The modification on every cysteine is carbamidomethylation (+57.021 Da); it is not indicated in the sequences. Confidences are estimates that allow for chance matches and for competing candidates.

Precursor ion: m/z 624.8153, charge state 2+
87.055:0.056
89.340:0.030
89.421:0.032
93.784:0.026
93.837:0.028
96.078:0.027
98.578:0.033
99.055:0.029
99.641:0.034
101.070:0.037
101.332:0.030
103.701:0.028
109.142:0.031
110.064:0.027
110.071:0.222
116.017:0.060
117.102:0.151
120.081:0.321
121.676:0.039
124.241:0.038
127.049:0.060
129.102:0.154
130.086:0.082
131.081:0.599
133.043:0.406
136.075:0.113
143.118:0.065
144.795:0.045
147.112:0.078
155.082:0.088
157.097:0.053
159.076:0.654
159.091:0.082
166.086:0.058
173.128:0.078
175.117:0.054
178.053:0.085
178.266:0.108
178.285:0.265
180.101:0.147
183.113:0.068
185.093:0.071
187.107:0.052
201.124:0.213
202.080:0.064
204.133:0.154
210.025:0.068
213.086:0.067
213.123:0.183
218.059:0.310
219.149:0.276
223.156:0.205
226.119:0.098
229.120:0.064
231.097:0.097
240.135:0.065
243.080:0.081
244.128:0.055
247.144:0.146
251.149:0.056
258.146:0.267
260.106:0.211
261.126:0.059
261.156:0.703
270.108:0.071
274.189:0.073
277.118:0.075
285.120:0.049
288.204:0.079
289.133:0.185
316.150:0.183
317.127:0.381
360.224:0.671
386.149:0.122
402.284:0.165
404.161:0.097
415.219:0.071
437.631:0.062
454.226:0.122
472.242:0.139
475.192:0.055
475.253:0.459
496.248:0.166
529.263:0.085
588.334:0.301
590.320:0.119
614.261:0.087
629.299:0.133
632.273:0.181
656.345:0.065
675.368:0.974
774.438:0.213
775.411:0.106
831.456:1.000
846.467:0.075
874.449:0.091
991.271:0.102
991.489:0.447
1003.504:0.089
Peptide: SAVCGVSLDVGGK, probability 99%
Mods: only the fixed ones
Monoisotopic mass: 1247.6180 Da
Mass error: -1.6 ppm
Share of listed intensity explained: 60%
Bonds covered: 11 of 12
Measured neutral mass: 1247.616 Da
Stretches of unproven order: S1-A2
Labelled peaks: 831.456 y9, 675.368 y7, 261.156 y3, 360.224 y4, 159.076 b2, 131.081 a2, 475.253 y5, 991.489 y10, 133.043 Imm-C(cam), 317.127 VCG internal, 218.059 CG internal, 588.334 y6, 258.146 b3, 774.438 y8, 201.124 SL internal, 260.106 VC internal, 316.150 SLD internal, 496.248 y10 2+, 129.102 y1-H2O, 204.133 y2, 404.161 CGVS internal, 130.086 y1-NH3, 147.112 y1, 173.128 SL-CO internal, 415.219 VSLD internal, 183.113 SL-H2O internal, 240.135 b3-H2O, 229.120 LD internal, 244.128 y3-NH3, 475.192 b5, 157.097 GV internal, 187.107 y2-NH3

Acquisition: The sample was sourced from Homo sapiens. Sample conditions: material: conditioned medium; strain: leader subpopulation. The protease here was trypsin. Acquired on Thermo Orbitrap Fusion Lumos Tribrid with HCD.